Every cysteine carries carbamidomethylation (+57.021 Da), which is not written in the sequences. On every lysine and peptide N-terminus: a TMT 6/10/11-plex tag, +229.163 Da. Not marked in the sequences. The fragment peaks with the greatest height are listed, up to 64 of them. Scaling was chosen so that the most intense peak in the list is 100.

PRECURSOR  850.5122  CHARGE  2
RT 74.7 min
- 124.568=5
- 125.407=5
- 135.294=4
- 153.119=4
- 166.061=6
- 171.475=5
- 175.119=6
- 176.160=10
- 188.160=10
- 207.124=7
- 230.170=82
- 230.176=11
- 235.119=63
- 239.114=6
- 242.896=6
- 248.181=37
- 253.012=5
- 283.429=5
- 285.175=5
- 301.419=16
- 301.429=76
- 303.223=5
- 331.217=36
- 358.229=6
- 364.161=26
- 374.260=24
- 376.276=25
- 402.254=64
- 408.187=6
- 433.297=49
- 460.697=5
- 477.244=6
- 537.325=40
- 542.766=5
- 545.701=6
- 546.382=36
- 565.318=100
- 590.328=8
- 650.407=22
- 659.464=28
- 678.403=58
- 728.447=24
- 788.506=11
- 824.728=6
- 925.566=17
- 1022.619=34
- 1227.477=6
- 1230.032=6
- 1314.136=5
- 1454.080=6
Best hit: TAYLPHELLGK (99%)
PTMs: only the fixed ones
Formula: C74[13C]8H132N16[15N]2O20
Matched intensity: 71%
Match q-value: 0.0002
Protein match: Small ribosomal subunit protein mS29 (Dap3, Q9ER88)
Location: 314-324
Observed mass: 1699.010 Da
Fragment ions:
- 124.568=5 [n/a]
- 125.407=5 [n/a]
- 135.294=4 [n/a]
- 153.119=4 [n/a]
- 166.061=6 [n/a]
- 171.475=5 [n/a]
- 175.119=6 [n/a]
- 176.160=10 [n/a]
- 188.160=10 [n/a]
- 207.124=7 [PH-CO internal]
- 230.170=82 [cleaved tag]
- 230.176=11 [n/a]
- 235.119=63 [PH internal]
- 239.114=6 [n/a]
- 242.896=6 [n/a]
- 248.181=37 [n/a]
- 253.012=5 [n/a]
- 283.429=5 [n/a]
- 285.175=5 [n/a]
- 301.419=16 [n/a]
- 301.429=76 [n/a]
- 303.223=5 [a1]
- 331.217=36 [b1]
- 358.229=6 [n/a]
- 364.161=26 [PHE internal]
- 374.260=24 [a2]
- 376.276=25 [y1]
- 402.254=64 [b2]
- 408.187=6 [n/a]
- 433.297=49 [y2]
- 460.697=5 [n/a]
- 477.244=6 [LPHE internal]
- 537.325=40 [a3]
- 542.766=5 [n/a]
- 545.701=6 [n/a]
- 546.382=36 [y3]
- 565.318=100 [b3]
- 590.328=8 [PHELL internal]
- 650.407=22 [a4]
- 659.464=28 [y4]
- 678.403=58 [b4]
- 728.447=24 [n/a]
- 788.506=11 [y5]
- 824.728=6 [n/a]
- 925.566=17 [y6]
- 1022.619=34 [y7]
- 1227.477=6 [n/a]
- 1230.032=6 [n/a]
- 1314.136=5 [n/a]
- 1454.080=6 [n/a]

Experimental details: The sample is from Mus musculus. Sample details: run type: fraction series; material: hippocampus; time: 12 months of age; extract: RIPA-insoluble fraction (8 M urea, 2% SDS); tmt mix: wild type and N40K transgenic; fraction: 25. Protease for the digest: trypsin. Mass spectrometer: Q Exactive HF. Fragmentation method: HCD.